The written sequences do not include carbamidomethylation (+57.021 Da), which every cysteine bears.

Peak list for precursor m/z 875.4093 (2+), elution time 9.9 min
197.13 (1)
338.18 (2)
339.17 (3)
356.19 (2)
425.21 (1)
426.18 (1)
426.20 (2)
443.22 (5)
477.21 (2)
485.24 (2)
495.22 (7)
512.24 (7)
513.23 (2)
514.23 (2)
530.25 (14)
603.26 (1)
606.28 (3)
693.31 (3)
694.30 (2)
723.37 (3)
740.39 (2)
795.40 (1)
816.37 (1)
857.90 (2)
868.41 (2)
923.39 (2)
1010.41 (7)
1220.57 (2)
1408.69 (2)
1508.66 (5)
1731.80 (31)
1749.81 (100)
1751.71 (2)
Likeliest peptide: QINSSPISTESEENSK - high, 99%
Calculated monoisotopic mass: 1748.8065 Da
Share of listed intensity explained: 73%
Cleavages seen: 8 of 15
Source protein: Phosphatidylinositol 4-kinase LSB6 (LSB6, P42951)
Position in protein: 343-358
Neutral mass: 1748.804 Da
Residues the ladder does not order: Q1-I2, P6-I7, T9-E10, E12-K16
Interpreted peaks: 338.18 -> b3-H2O | 339.17 -> b3-NH3 | 356.19 -> b3 | 425.21 -> b4-H2O | 426.20 -> b4-NH3 | 443.22 -> b4 | 512.24 -> b5-H2O | 513.23 -> b5-NH3 | 530.25 -> b5 | 606.28 -> y5 | 693.31 -> y6 | 723.37 -> b7-NH3 | 740.39 -> b7 | 923.39 -> y8 | 1010.41 -> y9 | 1220.57 -> y11 | 1508.66 -> y14 | 1749.81 -> precursor

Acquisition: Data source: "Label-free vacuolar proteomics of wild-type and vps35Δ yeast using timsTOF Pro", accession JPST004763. The sample analysed here came from Saccharomyces cerevisiae. Proteins were cut into peptides with trypsin. Data acquired on timsTOF Pro.